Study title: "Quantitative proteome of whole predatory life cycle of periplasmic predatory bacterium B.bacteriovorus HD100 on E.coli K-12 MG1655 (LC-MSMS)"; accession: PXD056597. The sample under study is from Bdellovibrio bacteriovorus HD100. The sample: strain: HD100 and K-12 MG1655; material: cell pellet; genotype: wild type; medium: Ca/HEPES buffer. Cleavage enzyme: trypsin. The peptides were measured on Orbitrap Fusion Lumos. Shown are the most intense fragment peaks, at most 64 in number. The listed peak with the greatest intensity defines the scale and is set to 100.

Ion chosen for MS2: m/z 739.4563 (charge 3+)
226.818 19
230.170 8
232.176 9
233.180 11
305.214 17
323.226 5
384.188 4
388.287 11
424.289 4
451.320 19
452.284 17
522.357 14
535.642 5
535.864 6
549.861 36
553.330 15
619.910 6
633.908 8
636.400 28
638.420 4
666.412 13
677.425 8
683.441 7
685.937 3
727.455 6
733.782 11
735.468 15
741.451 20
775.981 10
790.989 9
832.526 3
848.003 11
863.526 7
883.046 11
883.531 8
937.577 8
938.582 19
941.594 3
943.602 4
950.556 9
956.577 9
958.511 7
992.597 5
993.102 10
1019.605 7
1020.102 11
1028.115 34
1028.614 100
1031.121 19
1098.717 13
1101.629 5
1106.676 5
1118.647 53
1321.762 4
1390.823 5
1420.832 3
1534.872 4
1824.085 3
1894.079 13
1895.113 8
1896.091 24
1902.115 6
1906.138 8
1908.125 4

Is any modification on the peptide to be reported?
Yep: a TMTpro tag on the N-terminus, a TMTpro tag on K4 and a TMTpro tag on K12.

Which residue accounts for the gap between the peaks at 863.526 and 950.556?
Delta = 87.030; match: serine (S) (residue mass 87.032).

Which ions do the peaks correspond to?
- 1118.647: y8
- 549.861: b4^2
- 636.400: y3
- 741.451: b8^2
- 451.320: y1
- 305.214: tag ion
- 452.284: b1
- 553.330: b2
- 735.468: y4
- 522.357: y2
- 666.412: b3
- 1098.717: b4
- 883.046: y11^2
- 848.003: b10^2
- 733.782: prec-NH3^3
- 775.981: y9^2
- 790.989: b9^2
- 950.556: y6
- 633.908: b6^2
- 883.531: b11^2
- 677.425: b7^2
- 863.526: y5
- 1101.629: y8-NH3
- 424.289: a1
- 638.420: a3
- 384.188: int PASQ
- 832.526: y10^2

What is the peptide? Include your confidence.
(tmtpro)-FTIK(tmtpro)PASQVNAK(tmtpro) - 0.99

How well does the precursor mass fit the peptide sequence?
The theoretical value, m/z 739.4576, yields a relative error of -1.8 ppm.

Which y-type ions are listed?
y1, y2, y3, y4, y5, y6, y8, y9, y10 and y11.